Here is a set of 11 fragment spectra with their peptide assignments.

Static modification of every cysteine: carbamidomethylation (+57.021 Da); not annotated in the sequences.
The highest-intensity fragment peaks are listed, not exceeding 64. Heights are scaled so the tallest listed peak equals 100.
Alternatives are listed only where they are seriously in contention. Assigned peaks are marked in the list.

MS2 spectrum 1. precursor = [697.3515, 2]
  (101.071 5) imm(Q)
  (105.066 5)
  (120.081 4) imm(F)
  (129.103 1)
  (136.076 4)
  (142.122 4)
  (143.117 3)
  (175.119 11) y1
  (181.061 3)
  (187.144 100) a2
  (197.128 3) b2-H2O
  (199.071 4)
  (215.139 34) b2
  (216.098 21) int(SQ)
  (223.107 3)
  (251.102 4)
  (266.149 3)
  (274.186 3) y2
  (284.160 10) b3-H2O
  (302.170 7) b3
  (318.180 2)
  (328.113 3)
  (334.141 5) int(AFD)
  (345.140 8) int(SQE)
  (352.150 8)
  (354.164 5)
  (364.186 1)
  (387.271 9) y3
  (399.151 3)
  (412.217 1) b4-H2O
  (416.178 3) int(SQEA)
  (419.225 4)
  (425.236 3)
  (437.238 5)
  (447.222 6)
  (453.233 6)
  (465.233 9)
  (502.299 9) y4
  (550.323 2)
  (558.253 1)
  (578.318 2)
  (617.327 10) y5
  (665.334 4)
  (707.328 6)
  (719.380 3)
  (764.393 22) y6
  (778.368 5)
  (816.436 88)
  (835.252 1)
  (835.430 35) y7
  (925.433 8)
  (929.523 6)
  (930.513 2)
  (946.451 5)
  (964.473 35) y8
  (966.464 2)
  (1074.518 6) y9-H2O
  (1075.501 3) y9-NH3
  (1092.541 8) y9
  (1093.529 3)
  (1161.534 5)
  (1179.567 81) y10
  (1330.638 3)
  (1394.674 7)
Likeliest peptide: TISQEAFDDLVR
Confidence: confident, 99%

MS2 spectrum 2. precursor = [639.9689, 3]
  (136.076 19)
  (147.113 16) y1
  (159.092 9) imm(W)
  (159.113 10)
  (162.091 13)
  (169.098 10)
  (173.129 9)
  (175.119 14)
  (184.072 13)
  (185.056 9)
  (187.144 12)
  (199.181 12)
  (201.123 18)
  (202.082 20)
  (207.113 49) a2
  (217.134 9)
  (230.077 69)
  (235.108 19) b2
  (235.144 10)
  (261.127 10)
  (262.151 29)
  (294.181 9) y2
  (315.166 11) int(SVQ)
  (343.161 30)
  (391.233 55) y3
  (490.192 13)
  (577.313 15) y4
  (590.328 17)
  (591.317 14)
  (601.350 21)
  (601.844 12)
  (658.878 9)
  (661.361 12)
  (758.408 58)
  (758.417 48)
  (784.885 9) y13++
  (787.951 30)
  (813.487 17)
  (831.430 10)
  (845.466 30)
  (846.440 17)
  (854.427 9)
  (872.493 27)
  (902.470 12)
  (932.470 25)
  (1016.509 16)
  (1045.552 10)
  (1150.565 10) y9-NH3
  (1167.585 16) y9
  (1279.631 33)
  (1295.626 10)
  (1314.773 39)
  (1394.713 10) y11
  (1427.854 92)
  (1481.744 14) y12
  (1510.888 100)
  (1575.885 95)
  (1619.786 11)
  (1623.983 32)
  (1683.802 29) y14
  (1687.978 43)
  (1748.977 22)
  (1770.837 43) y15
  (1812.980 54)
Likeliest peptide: FSDSSVQSDM(ox)KLWPFK
Confidence: confident, 99%

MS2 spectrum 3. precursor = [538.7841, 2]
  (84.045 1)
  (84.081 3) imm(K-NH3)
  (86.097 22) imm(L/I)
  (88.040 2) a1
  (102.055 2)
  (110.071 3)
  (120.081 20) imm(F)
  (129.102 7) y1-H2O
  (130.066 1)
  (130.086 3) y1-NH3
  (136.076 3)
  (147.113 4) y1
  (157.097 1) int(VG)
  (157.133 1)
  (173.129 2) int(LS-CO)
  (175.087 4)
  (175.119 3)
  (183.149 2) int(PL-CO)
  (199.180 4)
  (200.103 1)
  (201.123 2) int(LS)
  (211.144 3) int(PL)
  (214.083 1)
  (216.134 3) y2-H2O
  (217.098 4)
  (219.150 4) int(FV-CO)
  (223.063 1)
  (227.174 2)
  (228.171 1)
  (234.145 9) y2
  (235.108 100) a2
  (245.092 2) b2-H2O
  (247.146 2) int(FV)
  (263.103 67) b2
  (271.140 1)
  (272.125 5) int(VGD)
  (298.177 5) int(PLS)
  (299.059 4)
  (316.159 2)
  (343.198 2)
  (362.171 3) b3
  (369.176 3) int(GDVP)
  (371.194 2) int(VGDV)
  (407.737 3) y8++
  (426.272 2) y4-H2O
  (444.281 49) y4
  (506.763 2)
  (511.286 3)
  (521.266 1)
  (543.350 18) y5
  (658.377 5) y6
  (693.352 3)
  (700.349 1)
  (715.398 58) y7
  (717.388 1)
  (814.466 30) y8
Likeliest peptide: DFVGDVPLSK
Confidence: confident, 99%

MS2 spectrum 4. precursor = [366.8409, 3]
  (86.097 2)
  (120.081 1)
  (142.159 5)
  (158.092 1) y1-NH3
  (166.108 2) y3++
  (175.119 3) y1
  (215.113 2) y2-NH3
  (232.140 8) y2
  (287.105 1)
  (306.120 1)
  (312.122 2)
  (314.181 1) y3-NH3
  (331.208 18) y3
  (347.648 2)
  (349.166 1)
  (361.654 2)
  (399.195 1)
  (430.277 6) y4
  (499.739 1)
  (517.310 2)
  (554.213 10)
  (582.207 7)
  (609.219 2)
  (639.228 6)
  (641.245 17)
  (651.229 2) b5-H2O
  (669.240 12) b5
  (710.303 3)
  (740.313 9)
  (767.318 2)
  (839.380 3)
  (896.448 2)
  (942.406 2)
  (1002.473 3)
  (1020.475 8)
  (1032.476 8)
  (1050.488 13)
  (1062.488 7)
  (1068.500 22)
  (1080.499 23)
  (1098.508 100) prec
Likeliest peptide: DWM(ox)GYVVGR
Confidence: confident, 98%

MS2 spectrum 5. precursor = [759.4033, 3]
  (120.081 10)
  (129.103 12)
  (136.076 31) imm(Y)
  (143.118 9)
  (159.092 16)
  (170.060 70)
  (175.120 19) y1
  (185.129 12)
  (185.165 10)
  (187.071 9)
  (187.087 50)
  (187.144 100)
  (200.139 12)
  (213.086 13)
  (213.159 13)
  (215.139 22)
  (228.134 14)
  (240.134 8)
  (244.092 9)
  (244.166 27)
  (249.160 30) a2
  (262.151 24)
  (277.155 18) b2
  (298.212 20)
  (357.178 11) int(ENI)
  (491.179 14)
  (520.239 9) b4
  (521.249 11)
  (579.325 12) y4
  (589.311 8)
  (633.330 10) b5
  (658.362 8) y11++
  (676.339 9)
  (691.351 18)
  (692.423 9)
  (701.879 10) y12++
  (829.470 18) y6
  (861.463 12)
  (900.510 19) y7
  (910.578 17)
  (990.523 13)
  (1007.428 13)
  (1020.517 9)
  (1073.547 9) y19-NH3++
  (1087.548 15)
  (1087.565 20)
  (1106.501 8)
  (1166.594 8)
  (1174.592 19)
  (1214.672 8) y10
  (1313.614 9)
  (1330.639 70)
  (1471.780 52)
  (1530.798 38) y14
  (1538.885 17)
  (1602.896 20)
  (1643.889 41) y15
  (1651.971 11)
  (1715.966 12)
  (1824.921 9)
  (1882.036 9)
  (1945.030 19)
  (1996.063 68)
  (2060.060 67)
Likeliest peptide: LYENILGASTNSLAHIQYLR
Confidence: confident, 99%

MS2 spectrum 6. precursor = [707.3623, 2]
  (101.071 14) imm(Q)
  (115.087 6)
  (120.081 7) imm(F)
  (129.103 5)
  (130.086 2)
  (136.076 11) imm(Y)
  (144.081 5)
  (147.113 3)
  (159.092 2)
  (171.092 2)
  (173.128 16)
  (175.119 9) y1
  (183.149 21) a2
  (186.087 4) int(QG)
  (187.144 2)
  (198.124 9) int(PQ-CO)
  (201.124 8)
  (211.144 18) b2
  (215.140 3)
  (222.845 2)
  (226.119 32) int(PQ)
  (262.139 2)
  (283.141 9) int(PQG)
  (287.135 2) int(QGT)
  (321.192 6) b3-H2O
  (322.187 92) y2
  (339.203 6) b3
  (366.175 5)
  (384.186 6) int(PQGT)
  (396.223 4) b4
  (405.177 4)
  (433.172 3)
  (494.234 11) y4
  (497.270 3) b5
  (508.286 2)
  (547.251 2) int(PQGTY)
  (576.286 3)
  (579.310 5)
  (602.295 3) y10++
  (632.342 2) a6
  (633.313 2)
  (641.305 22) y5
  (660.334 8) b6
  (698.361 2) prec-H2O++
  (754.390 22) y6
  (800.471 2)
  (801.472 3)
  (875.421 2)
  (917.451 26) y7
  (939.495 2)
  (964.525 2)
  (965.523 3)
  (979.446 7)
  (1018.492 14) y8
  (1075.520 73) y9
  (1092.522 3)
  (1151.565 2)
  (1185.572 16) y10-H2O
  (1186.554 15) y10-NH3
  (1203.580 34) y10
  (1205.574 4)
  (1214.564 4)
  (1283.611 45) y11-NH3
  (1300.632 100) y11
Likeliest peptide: LPQGTYIFGDFR
Confidence: confident, 99%

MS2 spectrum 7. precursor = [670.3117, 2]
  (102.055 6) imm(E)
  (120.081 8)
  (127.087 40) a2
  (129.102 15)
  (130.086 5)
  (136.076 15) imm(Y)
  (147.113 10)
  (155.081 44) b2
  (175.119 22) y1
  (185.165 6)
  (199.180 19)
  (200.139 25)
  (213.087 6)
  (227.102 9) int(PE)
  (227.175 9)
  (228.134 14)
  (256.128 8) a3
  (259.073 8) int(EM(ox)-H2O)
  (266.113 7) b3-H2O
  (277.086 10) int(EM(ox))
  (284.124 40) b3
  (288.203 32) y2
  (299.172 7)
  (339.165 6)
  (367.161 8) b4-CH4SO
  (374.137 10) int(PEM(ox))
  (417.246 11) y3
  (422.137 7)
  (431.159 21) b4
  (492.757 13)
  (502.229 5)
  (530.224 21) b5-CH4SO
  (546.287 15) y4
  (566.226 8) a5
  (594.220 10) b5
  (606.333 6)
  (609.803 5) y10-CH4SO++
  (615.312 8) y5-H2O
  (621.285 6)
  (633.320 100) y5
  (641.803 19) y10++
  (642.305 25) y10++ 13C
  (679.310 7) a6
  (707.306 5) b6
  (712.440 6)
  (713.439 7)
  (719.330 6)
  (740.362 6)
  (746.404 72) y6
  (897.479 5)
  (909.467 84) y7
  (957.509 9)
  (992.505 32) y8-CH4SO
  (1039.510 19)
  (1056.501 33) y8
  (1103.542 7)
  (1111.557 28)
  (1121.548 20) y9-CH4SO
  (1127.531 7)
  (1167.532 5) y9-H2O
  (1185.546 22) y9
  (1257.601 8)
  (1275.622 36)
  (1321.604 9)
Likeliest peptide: GPEM(ox)YISEEIR
Confidence: confident, 99%

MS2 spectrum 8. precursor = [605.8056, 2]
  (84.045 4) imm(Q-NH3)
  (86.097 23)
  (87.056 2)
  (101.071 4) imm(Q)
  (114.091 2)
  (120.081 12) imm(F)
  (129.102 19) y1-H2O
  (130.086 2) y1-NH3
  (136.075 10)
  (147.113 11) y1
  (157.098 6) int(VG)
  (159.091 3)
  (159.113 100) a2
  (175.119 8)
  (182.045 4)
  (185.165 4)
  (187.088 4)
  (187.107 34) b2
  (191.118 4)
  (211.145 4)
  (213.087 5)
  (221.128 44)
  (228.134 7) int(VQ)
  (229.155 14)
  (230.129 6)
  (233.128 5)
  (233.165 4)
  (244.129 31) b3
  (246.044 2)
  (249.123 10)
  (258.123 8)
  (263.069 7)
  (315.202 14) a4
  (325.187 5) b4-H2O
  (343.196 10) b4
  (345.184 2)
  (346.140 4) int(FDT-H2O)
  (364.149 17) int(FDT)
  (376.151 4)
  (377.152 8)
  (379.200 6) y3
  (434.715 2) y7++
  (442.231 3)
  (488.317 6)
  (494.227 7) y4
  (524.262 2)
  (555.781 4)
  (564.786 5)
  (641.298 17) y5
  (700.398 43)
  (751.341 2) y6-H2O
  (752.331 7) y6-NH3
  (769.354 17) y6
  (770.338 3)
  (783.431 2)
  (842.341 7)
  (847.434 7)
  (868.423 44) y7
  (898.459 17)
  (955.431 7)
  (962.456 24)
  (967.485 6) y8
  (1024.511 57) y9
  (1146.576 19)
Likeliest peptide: SVGVVQFDTMK
Confidence: fairly confident, 90%

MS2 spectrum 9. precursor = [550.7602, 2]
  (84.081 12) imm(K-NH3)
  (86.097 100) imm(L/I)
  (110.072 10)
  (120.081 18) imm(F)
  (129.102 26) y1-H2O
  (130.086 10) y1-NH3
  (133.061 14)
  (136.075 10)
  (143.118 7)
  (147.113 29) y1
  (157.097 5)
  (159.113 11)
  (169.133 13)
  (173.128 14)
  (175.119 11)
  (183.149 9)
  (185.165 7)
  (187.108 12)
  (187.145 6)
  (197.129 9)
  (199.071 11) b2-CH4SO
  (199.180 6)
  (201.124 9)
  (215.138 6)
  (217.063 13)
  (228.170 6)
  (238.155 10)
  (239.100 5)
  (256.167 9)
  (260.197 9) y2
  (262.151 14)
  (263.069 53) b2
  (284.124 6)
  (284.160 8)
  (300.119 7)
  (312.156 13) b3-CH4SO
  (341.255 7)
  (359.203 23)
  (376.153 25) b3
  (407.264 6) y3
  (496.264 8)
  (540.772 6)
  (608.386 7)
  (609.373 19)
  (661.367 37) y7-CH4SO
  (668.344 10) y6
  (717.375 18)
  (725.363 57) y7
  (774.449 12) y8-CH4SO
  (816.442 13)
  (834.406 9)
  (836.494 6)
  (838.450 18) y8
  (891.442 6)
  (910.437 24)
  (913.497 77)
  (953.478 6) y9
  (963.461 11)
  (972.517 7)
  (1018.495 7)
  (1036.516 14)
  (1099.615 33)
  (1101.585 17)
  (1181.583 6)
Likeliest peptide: M(ox)DLGGGM(ox)FLK
Confidence: confident, 99%

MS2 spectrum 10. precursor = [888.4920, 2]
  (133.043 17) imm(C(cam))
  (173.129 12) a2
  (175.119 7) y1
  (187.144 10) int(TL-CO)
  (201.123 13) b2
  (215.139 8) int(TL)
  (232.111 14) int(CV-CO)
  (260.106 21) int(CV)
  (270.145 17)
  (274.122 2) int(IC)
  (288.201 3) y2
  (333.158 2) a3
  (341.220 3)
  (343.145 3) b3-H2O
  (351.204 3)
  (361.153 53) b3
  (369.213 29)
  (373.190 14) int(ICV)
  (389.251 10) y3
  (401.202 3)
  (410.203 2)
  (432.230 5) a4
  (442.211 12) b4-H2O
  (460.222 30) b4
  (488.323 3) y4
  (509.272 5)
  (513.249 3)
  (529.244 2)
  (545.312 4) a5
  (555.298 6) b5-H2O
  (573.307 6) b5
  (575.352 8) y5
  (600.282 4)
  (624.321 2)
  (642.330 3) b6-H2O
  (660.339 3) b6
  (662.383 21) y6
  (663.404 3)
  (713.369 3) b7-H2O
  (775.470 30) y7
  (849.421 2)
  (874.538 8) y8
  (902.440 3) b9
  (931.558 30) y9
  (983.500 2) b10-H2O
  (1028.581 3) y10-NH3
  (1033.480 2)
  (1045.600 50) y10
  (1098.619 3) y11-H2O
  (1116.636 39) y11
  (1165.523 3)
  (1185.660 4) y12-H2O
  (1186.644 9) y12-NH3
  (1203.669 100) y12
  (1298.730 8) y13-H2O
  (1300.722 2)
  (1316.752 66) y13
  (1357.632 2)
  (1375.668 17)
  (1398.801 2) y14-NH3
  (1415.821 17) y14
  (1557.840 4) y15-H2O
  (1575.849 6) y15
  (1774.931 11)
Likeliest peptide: SICVLSANGVISSVTLR
Confidence: confident, 99%

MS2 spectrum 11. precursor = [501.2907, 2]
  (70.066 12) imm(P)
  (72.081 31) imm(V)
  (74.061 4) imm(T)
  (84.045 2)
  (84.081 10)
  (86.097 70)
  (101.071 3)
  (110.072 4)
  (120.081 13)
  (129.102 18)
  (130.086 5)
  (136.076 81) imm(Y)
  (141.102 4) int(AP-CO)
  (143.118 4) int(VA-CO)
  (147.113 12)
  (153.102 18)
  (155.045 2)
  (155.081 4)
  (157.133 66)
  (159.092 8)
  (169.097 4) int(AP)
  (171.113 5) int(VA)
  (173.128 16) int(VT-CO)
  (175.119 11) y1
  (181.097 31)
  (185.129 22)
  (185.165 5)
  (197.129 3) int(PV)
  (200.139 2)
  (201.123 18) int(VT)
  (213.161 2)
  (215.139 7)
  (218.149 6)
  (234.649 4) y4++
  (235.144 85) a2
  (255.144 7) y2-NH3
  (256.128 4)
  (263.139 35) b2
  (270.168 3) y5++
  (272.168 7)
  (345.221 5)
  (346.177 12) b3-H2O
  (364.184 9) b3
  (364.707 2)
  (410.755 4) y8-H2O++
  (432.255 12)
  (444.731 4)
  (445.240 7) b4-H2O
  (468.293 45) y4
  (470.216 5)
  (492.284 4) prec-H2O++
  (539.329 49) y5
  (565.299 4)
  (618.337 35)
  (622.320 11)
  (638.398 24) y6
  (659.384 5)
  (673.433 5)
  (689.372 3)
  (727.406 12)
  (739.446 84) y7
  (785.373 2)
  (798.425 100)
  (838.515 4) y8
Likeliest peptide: YVTVAPVPR
Confidence: confident, 99%

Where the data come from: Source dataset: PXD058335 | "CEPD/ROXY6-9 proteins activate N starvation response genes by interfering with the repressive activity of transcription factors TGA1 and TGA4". Sample: Arabidopsis thaliana. Roots labeled with 150 µM biotin for 1 h; streptavidin bead enrichment of biotinylated proteins, SDS-PAGE in-gel trypsin digest, C18 StageTip cleanup; nanoLC-MS/MS on Q Exactive HF, DDA top10 HCD. The proteins were cleaved with trypsin. Measurements were performed with Q Exactive HF as the instrument. Fragment peaks have been charge-reduced to 1+ wherever their charge could be determined.